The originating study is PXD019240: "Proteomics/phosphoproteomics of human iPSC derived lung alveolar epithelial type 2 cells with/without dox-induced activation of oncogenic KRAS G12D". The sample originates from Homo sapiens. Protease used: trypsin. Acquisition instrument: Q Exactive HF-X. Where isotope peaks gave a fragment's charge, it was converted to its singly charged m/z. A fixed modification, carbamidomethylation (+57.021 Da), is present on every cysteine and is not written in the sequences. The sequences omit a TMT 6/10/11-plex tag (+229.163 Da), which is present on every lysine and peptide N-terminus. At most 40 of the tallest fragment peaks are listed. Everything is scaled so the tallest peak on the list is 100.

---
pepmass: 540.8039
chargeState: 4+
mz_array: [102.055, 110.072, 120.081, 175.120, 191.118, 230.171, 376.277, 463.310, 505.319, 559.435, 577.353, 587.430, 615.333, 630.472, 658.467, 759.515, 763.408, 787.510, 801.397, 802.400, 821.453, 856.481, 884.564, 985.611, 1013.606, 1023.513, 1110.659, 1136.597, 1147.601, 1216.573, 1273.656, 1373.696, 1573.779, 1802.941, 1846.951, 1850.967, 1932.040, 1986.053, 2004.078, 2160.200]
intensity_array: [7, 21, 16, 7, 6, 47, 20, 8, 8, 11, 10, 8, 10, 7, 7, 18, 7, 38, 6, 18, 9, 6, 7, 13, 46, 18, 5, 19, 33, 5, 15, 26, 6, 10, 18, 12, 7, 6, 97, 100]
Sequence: KAEPEPMREEEK, probability 99%
PTMs: only the fixed ones; Molecular formula: C85[13C]12H161N20[15N]3O29S; Monoisotopic mass: 2159.1865 Da; Share of listed intensity explained: 56%; Cleavages seen: 9 of 11; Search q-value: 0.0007; Species: Homo sapiens; Precursor neutral mass: 2159.186 Da; Residues the ladder does not order: M7-R8
Peak assignments: 2160.200 p | 230.171 whole tag | 1013.606 b5 | 787.510 b3 | 1147.601 y7 | 1373.696 y9 | 376.277 y1 | 759.515 a3 | 985.611 a5 | 559.435 a1 | 505.319 y2 | 587.430 b1 | 102.055 imm(E) | 630.472 a2 | 884.564 b4 | 763.408 y4 | 658.467 b2 | 1573.779 y11 | 1110.659 b6